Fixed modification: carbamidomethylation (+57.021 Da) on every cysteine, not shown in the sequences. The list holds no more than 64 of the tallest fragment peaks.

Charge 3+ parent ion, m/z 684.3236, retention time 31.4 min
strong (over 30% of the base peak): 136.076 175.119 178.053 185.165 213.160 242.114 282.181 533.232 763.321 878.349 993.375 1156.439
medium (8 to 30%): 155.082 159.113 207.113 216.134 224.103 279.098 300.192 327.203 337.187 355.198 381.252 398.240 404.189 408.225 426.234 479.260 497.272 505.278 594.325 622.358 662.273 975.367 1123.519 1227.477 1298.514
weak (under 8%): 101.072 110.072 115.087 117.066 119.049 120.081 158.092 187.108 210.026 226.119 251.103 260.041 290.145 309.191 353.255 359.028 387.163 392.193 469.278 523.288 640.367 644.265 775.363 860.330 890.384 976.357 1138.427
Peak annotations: 175.119 is y1 | 290.145 is y2 | 404.189 is y3 | 533.232 is y4 | 662.273 is y5 | 763.321 is y6 | 878.349 is y7 | 993.375 is y8 | 1156.439 is y9 | 1227.477 is y10 | 1298.514 is y11 | 213.160 is b2 | 300.192 is b3 | 640.367 is b7 | 158.092 is y1-NH3 | 387.163 is y3-NH3 | 644.265 is y5-H2O | 860.330 is y7-H2O | 975.367 is y8-H2O | 976.357 is y8-NH3 | 1138.427 is y9-H2O | 282.181 is b3-H2O | 381.252 is b4-H2O | 622.358 is b7-H2O | 185.165 is a2 | 155.082 is internal PG | 159.113 is internal VS-CO | 187.108 is internal VS | 224.103 is internal PGS-H2O | 242.114 is internal PGS | 251.103 is internal YD-CO | 279.098 is internal YD | 355.198 is internal PGSL | 426.234 is internal PGSLA | 497.272 is internal PGSLAA | 136.076 is imm. Y
Matches:
1. LVSVPGSLAAYDDTEENDR (confidence 99%)
Precursor mass error: -0.1 ppm
Intensity explained: 77%
Neutral mass: 2049.949 Da
Order taken from the database: L1-V2, V4-S7

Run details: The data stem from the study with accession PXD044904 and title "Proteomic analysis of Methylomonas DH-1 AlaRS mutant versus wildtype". The sample was sourced from Methylomonas sp. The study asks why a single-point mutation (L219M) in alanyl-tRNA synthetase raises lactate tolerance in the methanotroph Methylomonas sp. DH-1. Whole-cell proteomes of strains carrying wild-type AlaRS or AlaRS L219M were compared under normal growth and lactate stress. The protease here was trypsin. The measurements used Q Exactive Plus as the mass spectrometer and HCD for fragmentation.